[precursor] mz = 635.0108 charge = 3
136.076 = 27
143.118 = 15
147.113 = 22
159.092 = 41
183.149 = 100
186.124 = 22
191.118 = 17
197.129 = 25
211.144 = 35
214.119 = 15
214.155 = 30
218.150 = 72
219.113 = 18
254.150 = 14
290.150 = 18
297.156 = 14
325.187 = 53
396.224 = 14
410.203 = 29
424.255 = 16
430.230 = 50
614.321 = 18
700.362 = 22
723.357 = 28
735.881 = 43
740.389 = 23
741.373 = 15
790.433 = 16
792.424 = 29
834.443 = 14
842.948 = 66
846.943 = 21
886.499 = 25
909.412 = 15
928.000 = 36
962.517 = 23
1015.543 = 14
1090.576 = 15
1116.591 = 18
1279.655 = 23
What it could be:
1) PINVTVYTEGTGKIPDAK (0.99)
Modified residues: none | Formula: C85H139N21O28 | Precursor error: +0.4 ppm | Intensity explained: 49% | Source protein: S-adenosylmethionine synthase (metK, Q0KF39) | Taxon: Cupriavidus necator | Order not shown by the fragments: P1-I2, T5-V6, G10-I14, P15-D16
Peak labels: y1+ 147.113, y2+ 218.150, y4+ 430.230, y9+ 886.499, y10+ 1015.543, y11+ 1116.591, y12+ 1279.655, y14++ 740.389, y16++ 846.943, b2+ 211.144, b3+ 325.187, b4+ 424.255, b16-H2O++ 834.443, a2+ 183.149, int(GK) 186.124, int(NV) 214.119, imm Y 136.076

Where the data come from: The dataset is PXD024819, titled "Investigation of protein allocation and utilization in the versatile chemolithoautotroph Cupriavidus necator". Organism of origin: Cupriavidus necator H16. Sample details: strain: H16 (DSM 428); genome: GCA_000009285.2; material: whole cells; setting: chemostat steady state; medium: minimal medium, ammonium limitation (fructose carbon source); dilution rate: 0.20 per hour. The sample was digested using trypsin. The peptide ions were fragmented by HCD; the mass spectrometer was Q Exactive HF.